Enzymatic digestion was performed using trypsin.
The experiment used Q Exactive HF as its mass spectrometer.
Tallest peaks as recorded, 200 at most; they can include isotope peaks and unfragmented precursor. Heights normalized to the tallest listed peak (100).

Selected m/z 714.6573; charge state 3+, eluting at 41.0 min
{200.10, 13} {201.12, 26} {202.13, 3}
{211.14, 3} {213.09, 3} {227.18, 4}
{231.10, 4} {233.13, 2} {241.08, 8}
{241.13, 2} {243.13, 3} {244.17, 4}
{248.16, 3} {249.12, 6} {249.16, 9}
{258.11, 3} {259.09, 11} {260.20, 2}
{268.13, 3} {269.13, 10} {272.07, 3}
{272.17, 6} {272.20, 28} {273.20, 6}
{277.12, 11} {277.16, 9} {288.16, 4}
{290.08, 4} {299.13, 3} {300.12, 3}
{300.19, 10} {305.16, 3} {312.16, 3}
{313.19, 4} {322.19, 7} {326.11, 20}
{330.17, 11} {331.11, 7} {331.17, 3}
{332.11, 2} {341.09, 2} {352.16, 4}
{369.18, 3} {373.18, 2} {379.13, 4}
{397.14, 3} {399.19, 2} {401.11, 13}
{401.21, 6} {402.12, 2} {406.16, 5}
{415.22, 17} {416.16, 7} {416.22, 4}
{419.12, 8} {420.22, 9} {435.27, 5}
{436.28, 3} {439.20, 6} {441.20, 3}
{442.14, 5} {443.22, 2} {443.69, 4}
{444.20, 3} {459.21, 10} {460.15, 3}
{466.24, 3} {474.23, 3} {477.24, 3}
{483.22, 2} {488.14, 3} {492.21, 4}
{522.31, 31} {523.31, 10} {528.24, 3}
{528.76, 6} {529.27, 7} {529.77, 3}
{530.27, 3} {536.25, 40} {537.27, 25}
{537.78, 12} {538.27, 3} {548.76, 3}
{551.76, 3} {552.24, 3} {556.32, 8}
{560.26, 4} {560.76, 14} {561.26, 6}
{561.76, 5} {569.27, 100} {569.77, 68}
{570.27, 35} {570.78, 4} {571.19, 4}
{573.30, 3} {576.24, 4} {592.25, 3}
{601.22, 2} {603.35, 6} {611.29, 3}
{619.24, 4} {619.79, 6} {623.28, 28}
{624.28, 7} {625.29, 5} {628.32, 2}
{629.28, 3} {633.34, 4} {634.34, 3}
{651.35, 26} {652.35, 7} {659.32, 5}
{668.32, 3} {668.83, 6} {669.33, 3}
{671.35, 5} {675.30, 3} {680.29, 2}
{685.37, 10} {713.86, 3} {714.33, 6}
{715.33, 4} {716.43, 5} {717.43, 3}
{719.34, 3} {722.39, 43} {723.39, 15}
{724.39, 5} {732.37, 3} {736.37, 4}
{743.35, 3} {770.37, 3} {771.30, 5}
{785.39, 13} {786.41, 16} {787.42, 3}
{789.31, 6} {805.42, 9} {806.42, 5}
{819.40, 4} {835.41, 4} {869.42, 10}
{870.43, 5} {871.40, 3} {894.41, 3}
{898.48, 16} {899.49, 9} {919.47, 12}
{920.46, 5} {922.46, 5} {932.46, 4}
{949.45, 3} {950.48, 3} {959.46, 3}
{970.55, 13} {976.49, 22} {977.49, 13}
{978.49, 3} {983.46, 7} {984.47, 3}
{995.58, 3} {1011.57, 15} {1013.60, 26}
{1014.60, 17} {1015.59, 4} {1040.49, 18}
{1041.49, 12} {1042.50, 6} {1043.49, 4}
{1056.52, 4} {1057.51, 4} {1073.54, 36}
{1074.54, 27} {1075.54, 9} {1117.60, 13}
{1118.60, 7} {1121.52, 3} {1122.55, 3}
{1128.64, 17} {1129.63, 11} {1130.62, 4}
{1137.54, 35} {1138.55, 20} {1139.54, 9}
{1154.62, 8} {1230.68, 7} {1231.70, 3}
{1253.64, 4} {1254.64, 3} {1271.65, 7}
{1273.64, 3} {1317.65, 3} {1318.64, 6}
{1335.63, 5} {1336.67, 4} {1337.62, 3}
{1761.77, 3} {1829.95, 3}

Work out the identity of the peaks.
{"201.12": "b2", "202.13": "b2 isotope", "269.13": "internal-PGN", "305.16": "y2-17", "312.16": "b3-18", "322.19": "y2", "330.17": "b3", "331.17": "b3 isotope", "401.11": "internal-EEC(+57.02)-18", "402.12": "internal-EEC(+57.02)-18 isotope", "416.16": "internal-PGNM(+15.99)", "419.12": "internal-EEC(+57.02)", "435.27": "y3", "436.28": "y3 isotope", "441.20": "b4-18", "459.21": "b4", "522.31": "y4", "523.31": "y4 isotope", "560.26": "y10-18^2", "560.76": "y10-17^2", "561.26": "y10-17^2 isotope", "569.27": "y10^2", "569.77": "y10^2 isotope", "570.27": "y10^2 2nd isotope", "570.78": "y10^2 3rd isotope", "611.29": "y11-17^2", "619.24": "b5", "619.79": "y11^2", "633.34": "y5-18", "651.35": "y5", "652.35": "y5 isotope", "659.32": "y12-18^2", "668.32": "y12^2", "668.83": "y12^2 isotope", "669.33": "y12^2 2nd isotope", "722.39": "y6", "723.39": "y6 isotope", "724.39": "y6 2nd isotope", "789.31": "b7-18", "805.42": "y7-64", "806.42": "y7-64 isotope", "869.42": "y7", "870.43": "y7 isotope", "919.47": "y8-64", "920.46": "y8-64 isotope", "976.49": "y9-64", "977.49": "y9-64 isotope", "983.46": "y8", "984.47": "y8 isotope", "1040.49": "y9", "1041.49": "y9 isotope", "1042.50": "y9 2nd isotope", "1043.49": "y9 3rd isotope", "1073.54": "y10-64", "1074.54": "y10-64 isotope", "1075.54": "y10-64 2nd isotope", "1137.54": "y10", "1138.55": "y10 isotope", "1139.54": "y10 2nd isotope", "1271.65": "y12-64", "1335.63": "y12"}

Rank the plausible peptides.
SLEEC(+57.02)STPTPGNM(+15.99)AESLFR (prob. 99%)

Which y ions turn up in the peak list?
y2, y3, y4, y5, y6, y7, y8, y9, y10, y11 and y12.

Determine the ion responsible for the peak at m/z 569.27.
Assignment for m/z 569.27: y10^2, i.e. the last 10 residues (PGNMAESLFR), charge 2+.

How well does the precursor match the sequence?
Expected m/z 714.6541; deviation +4.5 ppm.